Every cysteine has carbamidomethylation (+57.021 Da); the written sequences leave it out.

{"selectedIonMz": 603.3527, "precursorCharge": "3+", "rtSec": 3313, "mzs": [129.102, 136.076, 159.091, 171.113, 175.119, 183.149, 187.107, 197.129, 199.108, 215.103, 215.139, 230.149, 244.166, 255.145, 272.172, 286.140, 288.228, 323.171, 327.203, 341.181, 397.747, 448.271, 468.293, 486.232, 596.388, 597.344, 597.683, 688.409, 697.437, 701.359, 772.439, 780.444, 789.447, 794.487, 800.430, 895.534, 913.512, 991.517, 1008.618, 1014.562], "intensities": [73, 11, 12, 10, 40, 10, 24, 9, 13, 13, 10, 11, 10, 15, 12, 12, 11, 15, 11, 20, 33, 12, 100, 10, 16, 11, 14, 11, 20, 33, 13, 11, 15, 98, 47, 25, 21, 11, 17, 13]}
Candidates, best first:
  KGEWSIVLTPTKPVPR (99%)
Elemental formula: C84H138N22O22
Matched intensity: 71%
Cleavages seen: 9 of 15
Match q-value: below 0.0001
Protein match: Methyltransferase type 11 domain-containing protein (MXAN_4369, Q1D481)
Residues: 39-54
Species: Myxococcus xanthus
Peak assignments: 159.091 is imm. W | 171.113 is TP-CO internal | 175.119 is y1 | 197.129 is PV internal | 199.108 is TP internal | 215.139 is LT internal | 230.149 is TK internal | 255.145 is y2-NH3 | 272.172 is y2 | 327.203 is PTK internal | 397.747 is y7++ | 448.271 is y8++ | 468.293 is y4 | 596.388 is y5 | 597.344 is precursor-H2O+++ | 597.683 is precursor-H2O+++ isotope | 697.437 is y6 | 701.359 is b6 | 772.439 is a7 | 794.487 is y7 | 800.430 is b7 | 895.534 is y8 | 913.512 is b8 | 1008.618 is y9 | 1014.562 is b9

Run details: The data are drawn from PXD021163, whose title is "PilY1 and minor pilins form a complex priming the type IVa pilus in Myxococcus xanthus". Sample organism: Myxococcus xanthus DK 1622. The sample: strain: DK1622 derivative. Proteins were digested with trypsin. Instrument = Q Exactive.